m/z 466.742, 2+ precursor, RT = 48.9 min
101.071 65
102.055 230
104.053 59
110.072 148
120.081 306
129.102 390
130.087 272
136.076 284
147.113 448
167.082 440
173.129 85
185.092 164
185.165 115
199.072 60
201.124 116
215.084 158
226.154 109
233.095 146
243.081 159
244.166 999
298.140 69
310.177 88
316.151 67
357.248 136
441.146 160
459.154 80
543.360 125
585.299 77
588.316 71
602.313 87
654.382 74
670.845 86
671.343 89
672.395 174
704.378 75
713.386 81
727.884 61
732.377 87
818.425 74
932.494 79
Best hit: EMESVIPK
Match confidence: 99%
Modified residues: none
From protein: Oxysterol-binding protein-related protein 1 (Osbpl1a, Q91XL9)
Residues: 862-869
Peaks accounted for: {"y1": 147.113, "y2": 244.166, "y3": 357.248, "y5": 543.360, "y6": 672.395, "y1-18": 129.102, "y1-17": 130.087, "y2-18": 226.154, "y6-18": 654.382, "b2-18": 243.081, "b4-18": 459.154, "a1": 102.055, "a2": 233.095, "int ESV-18": 298.140, "int ESV": 316.151, "imm(M)": 104.053}

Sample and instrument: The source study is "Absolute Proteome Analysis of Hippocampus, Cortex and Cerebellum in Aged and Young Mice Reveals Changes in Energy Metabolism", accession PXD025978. The sample analysed here came from Mus musculus. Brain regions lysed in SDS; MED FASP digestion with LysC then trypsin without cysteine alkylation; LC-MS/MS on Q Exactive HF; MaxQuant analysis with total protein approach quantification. Sample details: strain: C57BL/10J; extract: SDS lysate, MED FASP LysC and trypsin digest. Enzyme: trypsin. Measured on Q Exactive HF (HCD).